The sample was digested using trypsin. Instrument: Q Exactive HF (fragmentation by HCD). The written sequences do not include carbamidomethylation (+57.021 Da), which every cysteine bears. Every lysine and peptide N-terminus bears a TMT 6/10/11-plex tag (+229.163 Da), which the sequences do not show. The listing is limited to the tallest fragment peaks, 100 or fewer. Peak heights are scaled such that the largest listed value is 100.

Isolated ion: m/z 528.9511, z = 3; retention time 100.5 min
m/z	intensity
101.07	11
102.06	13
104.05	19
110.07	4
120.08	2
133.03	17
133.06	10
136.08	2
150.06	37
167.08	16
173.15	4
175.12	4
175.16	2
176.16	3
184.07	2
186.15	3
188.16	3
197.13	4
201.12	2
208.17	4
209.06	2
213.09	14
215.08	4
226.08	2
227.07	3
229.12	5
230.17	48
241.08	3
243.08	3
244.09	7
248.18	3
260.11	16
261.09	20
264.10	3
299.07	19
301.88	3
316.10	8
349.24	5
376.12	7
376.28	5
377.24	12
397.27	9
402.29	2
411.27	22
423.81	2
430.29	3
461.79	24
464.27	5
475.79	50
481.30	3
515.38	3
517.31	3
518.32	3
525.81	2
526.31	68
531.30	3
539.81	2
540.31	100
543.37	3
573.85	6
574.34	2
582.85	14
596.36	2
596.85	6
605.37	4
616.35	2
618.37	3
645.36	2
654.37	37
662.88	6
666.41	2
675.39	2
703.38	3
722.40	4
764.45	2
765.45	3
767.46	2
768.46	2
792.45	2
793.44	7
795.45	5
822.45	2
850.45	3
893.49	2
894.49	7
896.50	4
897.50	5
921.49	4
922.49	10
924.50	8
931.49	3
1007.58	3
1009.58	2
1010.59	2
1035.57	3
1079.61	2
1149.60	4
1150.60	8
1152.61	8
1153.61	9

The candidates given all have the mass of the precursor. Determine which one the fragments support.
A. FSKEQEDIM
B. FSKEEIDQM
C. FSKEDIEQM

The answer is B. Compare the matched b and y ions: 6 for A, 9 for B and 6 for C.

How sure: secure, 99%
Fragment ions:
150.06	y1
377.24	b1
464.27	b2
411.27	b3^2+
475.79	b4^2+
1079.61	b5
540.31	b5^2+
596.85	b6^2+
654.37	b7^2+
260.11	y2-18
261.09	y2-17
376.12	y3-17
531.30	b5-18^2+
645.36	b7-18^2+
349.24	a1
616.35	KEE internal
703.38	SKEE internal
101.07	Imm-Q
102.06	Imm-E
104.05	Imm-M
120.08	Imm-F
230.17	tag ion